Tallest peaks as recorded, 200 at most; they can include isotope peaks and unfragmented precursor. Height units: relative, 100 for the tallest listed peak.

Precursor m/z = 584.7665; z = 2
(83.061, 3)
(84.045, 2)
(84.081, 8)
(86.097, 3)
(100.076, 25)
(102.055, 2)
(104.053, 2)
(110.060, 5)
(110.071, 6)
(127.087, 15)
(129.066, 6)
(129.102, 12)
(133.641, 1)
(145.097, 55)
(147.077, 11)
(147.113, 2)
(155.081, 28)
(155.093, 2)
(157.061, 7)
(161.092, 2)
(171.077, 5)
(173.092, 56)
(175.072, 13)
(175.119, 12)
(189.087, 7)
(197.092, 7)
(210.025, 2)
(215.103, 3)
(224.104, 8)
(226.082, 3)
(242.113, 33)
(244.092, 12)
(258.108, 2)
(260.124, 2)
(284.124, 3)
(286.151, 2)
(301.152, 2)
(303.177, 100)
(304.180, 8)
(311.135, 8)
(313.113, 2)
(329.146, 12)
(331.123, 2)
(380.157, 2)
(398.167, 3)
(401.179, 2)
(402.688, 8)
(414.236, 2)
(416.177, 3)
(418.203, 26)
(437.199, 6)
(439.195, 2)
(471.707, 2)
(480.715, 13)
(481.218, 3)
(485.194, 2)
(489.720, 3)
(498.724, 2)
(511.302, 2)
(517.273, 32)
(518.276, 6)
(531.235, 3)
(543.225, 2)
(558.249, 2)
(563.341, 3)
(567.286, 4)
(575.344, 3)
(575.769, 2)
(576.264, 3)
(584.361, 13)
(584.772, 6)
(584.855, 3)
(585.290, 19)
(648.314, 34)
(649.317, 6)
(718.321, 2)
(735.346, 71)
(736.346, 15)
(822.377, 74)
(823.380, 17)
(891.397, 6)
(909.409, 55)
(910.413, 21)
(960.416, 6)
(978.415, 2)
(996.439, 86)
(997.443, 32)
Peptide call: ATSSSSMVDQR
Confidence in the match: near certain
Mass error: -0.5 ppm | Source protein: SAXO downstream of blistered (Sdb, A1Z9M5) | Organism: Drosophila melanogaster | Measured neutral mass: 1167.518 Da | Order not shown by the fragments: A1-T2
Matched peaks:
84.045: immonium Q-NH3
104.053: immonium M
145.097: a2
147.077: internal SS-CO
155.081: b2-H2O
157.061: internal SS-H2O
161.092: internal TS-CO
171.077: internal TS-H2O
173.092: b2
175.072: internal SS
175.119: y1
189.087: internal TS
215.103: internal VD
242.113: b3-H2O
244.092: internal DQ
260.124: b3
286.151: y2-NH3
303.177: y2
304.180: y2 M+1
329.146: b4-H2O
401.179: y3-NH3
402.688: y7-H2O^2+
416.177: b5-H2O
418.203: y3
489.720: y9-H2O^2+
498.724: y9^2+
517.273: y4
518.276: y4 M+1
648.314: y5
649.317: y5 M+1
718.321: y6-NH3
735.346: y6
736.346: y6 M+1
822.377: y7
823.380: y7 M+1
891.397: y8-H2O
909.409: y8
910.413: y8 M+1
996.439: y9
997.443: y9 M+1

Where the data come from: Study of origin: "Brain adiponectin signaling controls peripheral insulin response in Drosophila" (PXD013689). The sample analysed here came from Drosophila melanogaster. Sample conditions: material: whole larvae lysate; extract: anti-Myc immunoprecipitation. The enzyme used for digestion was trypsin. Spectra were acquired on Q Exactive.